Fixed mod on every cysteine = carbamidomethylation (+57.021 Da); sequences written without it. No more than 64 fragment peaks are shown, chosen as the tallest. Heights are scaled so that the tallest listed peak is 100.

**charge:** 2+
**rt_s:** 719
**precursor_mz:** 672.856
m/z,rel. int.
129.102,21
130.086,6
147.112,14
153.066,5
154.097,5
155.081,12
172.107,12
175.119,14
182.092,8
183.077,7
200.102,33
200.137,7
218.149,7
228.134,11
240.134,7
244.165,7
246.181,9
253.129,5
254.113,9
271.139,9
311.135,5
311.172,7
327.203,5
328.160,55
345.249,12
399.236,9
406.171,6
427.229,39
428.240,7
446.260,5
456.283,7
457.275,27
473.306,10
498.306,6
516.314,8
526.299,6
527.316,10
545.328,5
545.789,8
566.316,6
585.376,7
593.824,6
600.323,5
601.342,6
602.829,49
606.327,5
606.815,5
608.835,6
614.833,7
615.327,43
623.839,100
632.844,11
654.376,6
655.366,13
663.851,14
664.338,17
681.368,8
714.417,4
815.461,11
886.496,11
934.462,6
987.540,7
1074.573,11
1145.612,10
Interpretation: QAASTATEKPAAAK
Match probability: 0.99
Next best: n/a
Modifications: none
Formula: C56H97N17O21
Monoisotopic mass: 1343.7045 Da
Intensity explained: 33%
Cleavages seen: 9 of 13
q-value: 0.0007
From protein: Histone H1.1 (H1-1, P43275)
Residues: 9-22
Taxon: Mus musculus
Observed mass: 1343.697 Da
Termini: one end was not made by the enzyme
Order not fixed by the main ion series: Q1-A2, E8-K9, P10-A12
Peaks accounted for: 200.10 = b2 | 457.28 = y5 | 129.10 = y1-H2O | 664.34 = precursor-NH3^2+ | 663.85 = precursor-H2O^2+ | 147.11 = y1 | 172.11 = a2 | 815.46 = y8 | 886.50 = y9 | 1074.57 = y11 | 1145.61 = y12 | 271.14 = b3 | 254.11 = b3-NH3 | 182.09 = b2-H2O | 311.17 = PAAA internal | 240.13 = PAA internal | 183.08 = b2-NH3 | 200.14 = y2-H2O | 987.54 = y10 | 218.15 = y2 | 130.09 = y1-NH3 | 253.13 = b3-H2O | 714.42 = y7

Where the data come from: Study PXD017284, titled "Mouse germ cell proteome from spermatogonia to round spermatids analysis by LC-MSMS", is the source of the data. Species sampled: Mus musculus. Experimental condition: material: male germ cells; fraction: fraction 1. Digestion of the proteins employed trypsin. How were the spectra acquired? On Q Exactive HF, using HCD.